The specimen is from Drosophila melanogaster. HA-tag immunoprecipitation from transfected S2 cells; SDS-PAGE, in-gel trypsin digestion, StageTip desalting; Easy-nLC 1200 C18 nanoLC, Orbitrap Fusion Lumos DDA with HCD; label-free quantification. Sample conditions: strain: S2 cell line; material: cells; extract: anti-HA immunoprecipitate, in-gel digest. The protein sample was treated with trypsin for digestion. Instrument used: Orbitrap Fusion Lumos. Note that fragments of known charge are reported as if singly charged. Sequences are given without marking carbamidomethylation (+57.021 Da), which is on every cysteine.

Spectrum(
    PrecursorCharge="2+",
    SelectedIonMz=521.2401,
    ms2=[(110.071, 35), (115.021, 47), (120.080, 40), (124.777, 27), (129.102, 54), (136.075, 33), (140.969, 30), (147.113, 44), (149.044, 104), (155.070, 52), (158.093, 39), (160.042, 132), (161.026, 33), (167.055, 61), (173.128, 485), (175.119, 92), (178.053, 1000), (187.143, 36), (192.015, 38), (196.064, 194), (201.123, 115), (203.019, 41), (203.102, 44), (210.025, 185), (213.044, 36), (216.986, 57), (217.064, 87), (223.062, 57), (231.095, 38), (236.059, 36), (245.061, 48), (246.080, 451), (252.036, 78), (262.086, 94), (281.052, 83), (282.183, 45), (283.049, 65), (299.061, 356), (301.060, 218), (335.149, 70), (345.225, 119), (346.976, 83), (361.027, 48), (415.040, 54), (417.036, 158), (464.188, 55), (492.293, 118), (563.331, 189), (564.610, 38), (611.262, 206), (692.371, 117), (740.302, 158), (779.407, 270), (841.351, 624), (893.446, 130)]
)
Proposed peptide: SITEFECR
Confidence in the match: 90%
Mass error: +5.7 ppm
Matched intensity: 26%
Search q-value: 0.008
Protein: Serine/threonine-protein kinase polo (polo, P52304)
Position in protein: 119-126
Neutral mass: 1040.466 Da
Stretches of unproven order: S1-I2
Labelled peaks:
175.119  y1
335.149  y2
464.188  y3
611.262  y4
740.302  y5
841.351  y6
201.123  b2
158.093  y1-NH3
173.128  a2
120.080  imm F